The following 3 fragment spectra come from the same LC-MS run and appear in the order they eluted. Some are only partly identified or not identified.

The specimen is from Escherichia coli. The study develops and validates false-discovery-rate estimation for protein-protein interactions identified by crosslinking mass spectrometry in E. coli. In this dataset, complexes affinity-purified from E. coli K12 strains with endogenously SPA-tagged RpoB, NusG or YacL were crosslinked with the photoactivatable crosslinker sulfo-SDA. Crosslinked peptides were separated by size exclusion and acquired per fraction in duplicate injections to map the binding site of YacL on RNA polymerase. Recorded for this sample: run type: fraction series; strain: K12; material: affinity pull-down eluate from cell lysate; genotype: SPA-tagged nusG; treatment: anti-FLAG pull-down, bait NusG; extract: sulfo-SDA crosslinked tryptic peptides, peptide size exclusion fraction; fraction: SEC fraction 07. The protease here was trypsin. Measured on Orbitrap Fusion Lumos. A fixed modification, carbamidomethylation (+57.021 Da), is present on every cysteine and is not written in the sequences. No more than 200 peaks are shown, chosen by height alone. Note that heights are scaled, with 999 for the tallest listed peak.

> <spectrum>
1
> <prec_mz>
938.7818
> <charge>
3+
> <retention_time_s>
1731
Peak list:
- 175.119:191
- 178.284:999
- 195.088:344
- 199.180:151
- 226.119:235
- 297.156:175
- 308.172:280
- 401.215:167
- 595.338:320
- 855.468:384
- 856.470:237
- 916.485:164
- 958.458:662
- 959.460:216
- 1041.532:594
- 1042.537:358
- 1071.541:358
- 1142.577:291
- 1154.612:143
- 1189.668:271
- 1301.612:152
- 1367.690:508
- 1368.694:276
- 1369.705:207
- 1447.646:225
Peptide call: LLGSFNHGSMANAM[Oxidation]PQALGAQATEPER
How sure: 30%
Alternatives: LLGSFNHGSM[Oxidation]ANAMPQALGAQATEPER (confidence 30%)
Fragment assignments for the first candidate: 175.119 y1 | 199.180 a2 | 297.156 int PQA | 401.215 y3 | 958.458 y9 | 959.460 y9 M+1 | 1071.541 y10 | 1142.577 y11 | 1367.690 y13 | 1368.694 y13 M+1 | 1369.705 y13 M+2 | 1447.646 b14

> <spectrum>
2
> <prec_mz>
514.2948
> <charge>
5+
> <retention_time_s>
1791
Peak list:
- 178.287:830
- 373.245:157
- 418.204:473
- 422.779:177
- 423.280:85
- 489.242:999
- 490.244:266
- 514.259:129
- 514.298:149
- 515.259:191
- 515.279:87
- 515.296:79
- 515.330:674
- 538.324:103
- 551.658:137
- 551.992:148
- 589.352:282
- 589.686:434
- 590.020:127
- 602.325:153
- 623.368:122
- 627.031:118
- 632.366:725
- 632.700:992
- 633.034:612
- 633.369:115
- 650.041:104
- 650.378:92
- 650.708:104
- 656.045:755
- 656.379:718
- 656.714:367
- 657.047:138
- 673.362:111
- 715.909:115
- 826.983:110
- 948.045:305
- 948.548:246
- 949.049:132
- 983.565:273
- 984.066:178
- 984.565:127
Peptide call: KRPLLHVETPPREVLEALANER
How sure: 90%
PTMs: none | Molecular formula: C113H191N35O33 | Precursor mass error: +1.3 ppm | Cleavages seen: 8 of 21
Fragment assignments: 373.245 b6 2+ | 418.204 y3 | 422.779 b7 2+ | 423.280 b7 2+ M+1 | 489.242 y4 | 490.244 y4 M+1 | 551.658 b14 3+ | 551.992 b14 3+ M+1 | 589.352 b15 3+ | 589.686 b15 3+ M+1 | 590.020 b15 3+ M+2 | 602.325 y5 | 632.366 b16 3+ | 632.700 b16 3+ M+1 | 633.034 b16 3+ M+2 | 633.369 b16 3+ M+3 | 656.045 b17 3+ | 656.379 b17 3+ M+1 | 656.714 b17 3+ M+2 | 657.047 b17 3+ M+3 | 673.362 y6 | 826.983 b14 2+ | 948.045 b16 2+ | 948.548 b16 2+ M+1 | 949.049 b16 2+ M+2 | 983.565 b17 2+ | 984.066 b17 2+ M+1 | 984.565 b17 2+ M+2

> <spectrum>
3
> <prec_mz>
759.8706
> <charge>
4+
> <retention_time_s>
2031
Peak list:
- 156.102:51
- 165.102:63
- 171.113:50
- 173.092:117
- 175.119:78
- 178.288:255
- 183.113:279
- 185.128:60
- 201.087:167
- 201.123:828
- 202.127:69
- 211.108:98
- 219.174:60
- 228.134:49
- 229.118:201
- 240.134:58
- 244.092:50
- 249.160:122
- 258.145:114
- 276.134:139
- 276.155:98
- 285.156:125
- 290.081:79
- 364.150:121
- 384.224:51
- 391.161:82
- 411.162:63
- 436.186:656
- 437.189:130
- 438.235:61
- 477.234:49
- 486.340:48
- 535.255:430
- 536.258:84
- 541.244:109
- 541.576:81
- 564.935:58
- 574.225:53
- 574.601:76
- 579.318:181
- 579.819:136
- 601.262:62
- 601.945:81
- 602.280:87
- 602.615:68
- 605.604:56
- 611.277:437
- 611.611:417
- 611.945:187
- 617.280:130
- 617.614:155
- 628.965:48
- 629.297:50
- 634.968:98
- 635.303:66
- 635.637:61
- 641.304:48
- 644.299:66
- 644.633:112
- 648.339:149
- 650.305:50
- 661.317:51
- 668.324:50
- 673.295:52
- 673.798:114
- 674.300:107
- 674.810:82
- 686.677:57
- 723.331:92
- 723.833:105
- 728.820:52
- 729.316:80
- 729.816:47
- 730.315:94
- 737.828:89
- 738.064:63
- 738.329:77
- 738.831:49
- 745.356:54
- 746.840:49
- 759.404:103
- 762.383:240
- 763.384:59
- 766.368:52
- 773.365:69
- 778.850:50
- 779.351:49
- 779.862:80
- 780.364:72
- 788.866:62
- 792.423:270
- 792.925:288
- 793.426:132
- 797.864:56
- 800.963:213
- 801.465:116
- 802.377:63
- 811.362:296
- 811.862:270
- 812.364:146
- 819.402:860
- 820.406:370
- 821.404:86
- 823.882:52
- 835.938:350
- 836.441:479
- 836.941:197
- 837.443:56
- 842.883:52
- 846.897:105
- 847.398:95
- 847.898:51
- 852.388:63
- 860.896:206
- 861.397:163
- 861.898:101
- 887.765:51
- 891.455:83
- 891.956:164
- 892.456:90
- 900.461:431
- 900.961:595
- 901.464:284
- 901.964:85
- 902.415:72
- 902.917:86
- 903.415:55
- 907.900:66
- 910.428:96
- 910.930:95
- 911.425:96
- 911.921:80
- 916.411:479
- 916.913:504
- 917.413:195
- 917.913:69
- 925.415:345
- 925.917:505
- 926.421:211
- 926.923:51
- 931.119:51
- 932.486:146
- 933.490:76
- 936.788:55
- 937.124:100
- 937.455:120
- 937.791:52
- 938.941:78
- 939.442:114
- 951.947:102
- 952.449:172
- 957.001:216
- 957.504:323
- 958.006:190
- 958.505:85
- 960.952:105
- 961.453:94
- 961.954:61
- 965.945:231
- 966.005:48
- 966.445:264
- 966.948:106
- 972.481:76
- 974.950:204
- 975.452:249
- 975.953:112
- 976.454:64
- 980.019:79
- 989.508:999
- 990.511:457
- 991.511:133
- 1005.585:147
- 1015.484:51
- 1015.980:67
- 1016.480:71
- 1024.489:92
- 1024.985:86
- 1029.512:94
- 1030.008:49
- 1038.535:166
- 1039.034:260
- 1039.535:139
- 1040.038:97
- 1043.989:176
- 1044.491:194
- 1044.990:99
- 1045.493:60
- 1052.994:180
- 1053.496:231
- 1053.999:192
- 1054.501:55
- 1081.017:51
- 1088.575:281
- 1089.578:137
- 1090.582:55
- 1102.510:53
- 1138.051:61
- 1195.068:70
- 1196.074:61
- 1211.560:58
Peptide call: EVFQDLNHHGVYHSGEVVGLGNLVCEK
How sure: 99%
PTMs: only the fixed ones | Molecular formula: C133H202N38O42S | Precursor mass error: -0.9 ppm | Cleavages seen: 14 of 26
Fragment assignments: 171.113 int GL | 201.123 a2 | 202.127 a2 M+1 | 211.108 b2-H2O | 228.134 int LN | 229.118 b2 | 244.092 int QD | 258.145 y2-H2O | 276.134 int FQ | 276.155 y2 | 285.156 int LGN | 290.081 int CE | 384.224 int GNLV | 391.161 int FQD | 411.162 int HSGE | 436.186 y3 | 437.189 y3 M+1 | 535.255 y4 | 536.258 y4 M+1 | 601.262 b5-H2O | 617.280 b16 3+ | 617.614 b16 3+ M+1 | 648.339 y5 | 650.305 b17 3+ | 745.356 y6-NH3 | 762.383 y6 | 763.384 y6 M+1 | 779.862 b13-H2O 2+ | 780.364 b13-H2O 2+ M+1 | 788.866 b13 2+ | 802.377 y7-NH3 | 819.402 y7 | 820.406 y7 M+1 | 821.404 y7 M+2 | 852.388 b15-NH3 2+ | 860.896 b15 2+ | 861.397 b15 2+ M+1 | 861.898 b15 2+ M+2 | 887.765 y24 3+ | 916.411 b16-H2O 2+ | 916.913 b16-H2O 2+ M+1 | 917.413 b16-H2O 2+ M+2 | 917.913 b16-H2O 2+ M+3 | 925.415 b16 2+ | 925.917 b16 2+ M+1 | 926.421 b16 2+ M+2 | 926.923 b16 2+ M+3 | 932.486 y8 | 933.490 y8 M+1 | 936.788 y25 3+ | 937.124 y25 3+ M+1 | 937.455 y25 3+ M+2 | 937.791 y25 3+ M+3 | 965.945 b17-H2O 2+ | 966.445 b17-H2O 2+ M+1 | 966.948 b17-H2O 2+ M+2 | 972.481 y9-NH3 | 974.950 b17 2+ | 975.452 b17 2+ M+1 | 975.953 b17 2+ M+2 | 976.454 b17 2+ M+3 | 989.508 y9 | 990.511 y9 M+1 | 991.511 y9 M+2 | 1015.484 b18-H2O 2+ | 1015.980 b18-H2O 2+ M+1 | 1016.480 b18-H2O 2+ M+2 | 1024.489 b18 2+ | 1024.985 b18 2+ M+1 | 1043.989 b19-H2O 2+ | 1044.491 b19-H2O 2+ M+1 | 1044.990 b19-H2O 2+ M+2 | 1045.493 b19-H2O 2+ M+3 | 1052.994 b19 2+ | 1053.496 b19 2+ M+1 | 1053.999 b19 2+ M+2 | 1054.501 b19 2+ M+3 | 1088.575 y10 | 1089.578 y10 M+1 | 1090.582 y10 M+2 | 1102.510 b9-H2O | 1138.051 b21 2+ | 1195.068 b22 2+